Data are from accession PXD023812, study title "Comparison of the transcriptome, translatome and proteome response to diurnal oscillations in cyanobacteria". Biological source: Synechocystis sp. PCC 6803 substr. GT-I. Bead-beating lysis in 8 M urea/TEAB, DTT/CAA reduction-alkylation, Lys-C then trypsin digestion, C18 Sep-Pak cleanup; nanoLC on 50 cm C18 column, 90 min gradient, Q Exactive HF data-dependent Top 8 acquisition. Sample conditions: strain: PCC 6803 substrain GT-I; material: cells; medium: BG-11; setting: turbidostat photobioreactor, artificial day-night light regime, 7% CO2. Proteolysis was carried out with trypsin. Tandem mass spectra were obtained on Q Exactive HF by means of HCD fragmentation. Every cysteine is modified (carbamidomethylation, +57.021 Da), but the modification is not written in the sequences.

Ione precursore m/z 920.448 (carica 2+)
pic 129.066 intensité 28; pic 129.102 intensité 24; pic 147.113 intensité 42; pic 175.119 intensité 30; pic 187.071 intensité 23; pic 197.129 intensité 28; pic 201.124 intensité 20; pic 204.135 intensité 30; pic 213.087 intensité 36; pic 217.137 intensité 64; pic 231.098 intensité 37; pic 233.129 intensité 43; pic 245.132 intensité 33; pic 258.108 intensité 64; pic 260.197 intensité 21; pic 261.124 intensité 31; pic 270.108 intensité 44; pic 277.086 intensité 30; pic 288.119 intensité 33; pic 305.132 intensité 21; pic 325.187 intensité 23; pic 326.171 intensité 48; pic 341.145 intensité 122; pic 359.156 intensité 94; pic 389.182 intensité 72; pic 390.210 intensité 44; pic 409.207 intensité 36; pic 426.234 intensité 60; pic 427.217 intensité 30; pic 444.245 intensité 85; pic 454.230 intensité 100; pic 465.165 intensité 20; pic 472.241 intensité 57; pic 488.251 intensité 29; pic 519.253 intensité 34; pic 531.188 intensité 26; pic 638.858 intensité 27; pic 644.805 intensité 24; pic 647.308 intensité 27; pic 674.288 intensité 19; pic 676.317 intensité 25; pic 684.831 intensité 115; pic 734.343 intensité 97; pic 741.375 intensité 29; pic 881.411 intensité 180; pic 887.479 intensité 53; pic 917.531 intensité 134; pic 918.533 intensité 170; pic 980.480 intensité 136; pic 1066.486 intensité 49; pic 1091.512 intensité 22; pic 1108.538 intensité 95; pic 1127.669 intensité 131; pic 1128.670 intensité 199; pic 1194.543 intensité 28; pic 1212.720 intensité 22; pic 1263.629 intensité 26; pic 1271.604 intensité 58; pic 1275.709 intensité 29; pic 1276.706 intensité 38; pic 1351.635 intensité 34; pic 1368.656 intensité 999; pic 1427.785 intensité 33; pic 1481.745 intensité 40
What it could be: {"AGETLPYQVFSQESQR": 0.99}
Modified residues: none; Elemental formula: C80H122N22O28; Bonds covered: 13 of 15; Source protein: Sll1064 protein (sll1064, P72631); Protein's organism: Synechocystis sp.; Observed mass: 1838.881 Da
Peak assignments:
pic 129.066 intensité 28 = b2; pic 129.102 intensité 24 = ?; pic 147.113 intensité 42 = ?; pic 175.119 intensité 30 = y1; pic 187.071 intensité 23 = int. GE; pic 197.129 intensité 28 = ?; pic 201.124 intensité 20 = ?; pic 204.135 intensité 30 = ?; pic 213.087 intensité 36 = int. ET-H2O; pic 217.137 intensité 64 = ?; pic 231.098 intensité 37 = int. ET; pic 233.129 intensité 43 = int. PY-CO; pic 245.132 intensité 33 = ?; pic 258.108 intensité 64 = b3; pic 260.197 intensité 21 = ?; pic 261.124 intensité 31 = int. PY; pic 270.108 intensité 44 = int. GET-H2O; pic 277.086 intensité 30 = ?; pic 288.119 intensité 33 = int. GET; pic 305.132 intensité 21 = ?; pic 325.187 intensité 23 = ?; pic 326.171 intensité 48 = ?; pic 341.145 intensité 122 = b4-H2O; pic 359.156 intensité 94 = b4; pic 389.182 intensité 72 = int. PYQ; pic 390.210 intensité 44 = y3; pic 409.207 intensité 36 = ?; pic 426.234 intensité 60 = ?; pic 427.217 intensité 30 = ?; pic 444.245 intensité 85 = a5; pic 454.230 intensité 100 = b5-H2O; pic 465.165 intensité 20 = ?; pic 472.241 intensité 57 = b5; pic 488.251 intensité 29 = int. PYQV; pic 519.253 intensité 34 = y4; pic 531.188 intensité 26 = ?; pic 638.858 intensité 27 = ?; pic 644.805 intensité 24 = ?; pic 647.308 intensité 27 = y5; pic 674.288 intensité 19 = ?; pic 676.317 intensité 25 = y11-NH3++; pic 684.831 intensité 115 = y11++; pic 734.343 intensité 97 = y6; pic 741.375 intensité 29 = y12++; pic 881.411 intensité 180 = y7; pic 887.479 intensité 53 = ?; pic 917.531 intensité 134 = ?; pic 918.533 intensité 170 = ?; pic 980.480 intensité 136 = y8; pic 1066.486 intensité 49 = ?; pic 1091.512 intensité 22 = y9-NH3; pic 1108.538 intensité 95 = y9; pic 1127.669 intensité 131 = ?; pic 1128.670 intensité 199 = ?; pic 1194.543 intensité 28 = ?; pic 1212.720 intensité 22 = ?; pic 1263.629 intensité 26 = ?; pic 1271.604 intensité 58 = y10; pic 1275.709 intensité 29 = ?; pic 1276.706 intensité 38 = ?; pic 1351.635 intensité 34 = y11-NH3; pic 1368.656 intensité 999 = y11; pic 1427.785 intensité 33 = ?; pic 1481.745 intensité 40 = y12